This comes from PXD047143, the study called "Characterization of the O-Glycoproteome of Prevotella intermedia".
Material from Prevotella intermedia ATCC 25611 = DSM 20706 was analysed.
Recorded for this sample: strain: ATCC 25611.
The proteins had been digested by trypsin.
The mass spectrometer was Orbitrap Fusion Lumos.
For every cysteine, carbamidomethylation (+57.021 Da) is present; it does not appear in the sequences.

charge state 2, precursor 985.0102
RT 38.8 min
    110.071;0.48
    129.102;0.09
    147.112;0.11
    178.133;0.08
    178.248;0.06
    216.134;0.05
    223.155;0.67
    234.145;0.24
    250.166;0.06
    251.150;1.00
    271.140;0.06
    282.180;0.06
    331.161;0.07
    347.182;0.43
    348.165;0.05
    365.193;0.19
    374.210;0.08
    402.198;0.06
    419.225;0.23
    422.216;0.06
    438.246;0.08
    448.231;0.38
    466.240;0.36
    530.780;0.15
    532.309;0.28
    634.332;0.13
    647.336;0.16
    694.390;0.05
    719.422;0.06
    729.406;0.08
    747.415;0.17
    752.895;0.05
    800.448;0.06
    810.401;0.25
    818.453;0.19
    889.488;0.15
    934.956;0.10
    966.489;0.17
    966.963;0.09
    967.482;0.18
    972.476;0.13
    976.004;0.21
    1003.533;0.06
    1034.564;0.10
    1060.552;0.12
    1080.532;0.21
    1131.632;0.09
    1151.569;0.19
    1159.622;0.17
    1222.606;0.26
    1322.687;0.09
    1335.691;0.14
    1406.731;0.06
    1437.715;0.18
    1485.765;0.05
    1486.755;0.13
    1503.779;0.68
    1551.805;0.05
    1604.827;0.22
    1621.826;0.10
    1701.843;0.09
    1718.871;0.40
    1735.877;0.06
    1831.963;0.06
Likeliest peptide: HLNTPALAANGVYDLANSK, 0.99
Modified residues: none
Theoretical neutral mass: 1968.0065 Da
Share of listed intensity explained: 90%
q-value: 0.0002
Termini: one end was not made by the enzyme
Stretches of unproven order: none
Explained peaks: y1 at 147.112 | y2 at 234.145 | y4 at 419.225 | y5 at 532.309 | y6 at 647.336 | y7 at 810.401 | y9 at 966.489 | y10 at 1080.532 | y11 at 1151.569 | y12 at 1222.606 | y13 at 1335.691 | y14 at 1406.731 | y15 at 1503.779 | y16 at 1604.827 | y17 at 1718.871 | y18 at 1831.963 | b2 at 251.150 | b3 at 365.193 | b4 at 466.240 | b6 at 634.332 | b7 at 747.415 | b8 at 818.453 | b9 at 889.488 | b10 at 1003.533 | b11 at 1060.552 | b11^2+ at 530.780 | b12 at 1159.622 | b13 at 1322.687 | b14 at 1437.715 | b16 at 1621.826 | b17 at 1735.877 | y1-H2O at 129.102 | y2-H2O at 216.134 | y3-NH3 at 331.161 | y4-NH3 at 402.198 | y15-H2O at 1485.765 | y15-NH3 at 1486.755 | y17-NH3 at 1701.843 | b3-H2O at 347.182 | b3-NH3 at 348.165 | b4-H2O at 448.231 | b7-H2O at 729.406 | b8-H2O at 800.448 | a2 at 223.155 | a4 at 438.246 | a7 at 719.422 | a12 at 1131.632 | parent-H2O^2+ at 976.004 | internal-NGV at 271.140 | internal-PAL at 282.180 | imm(H) at 110.071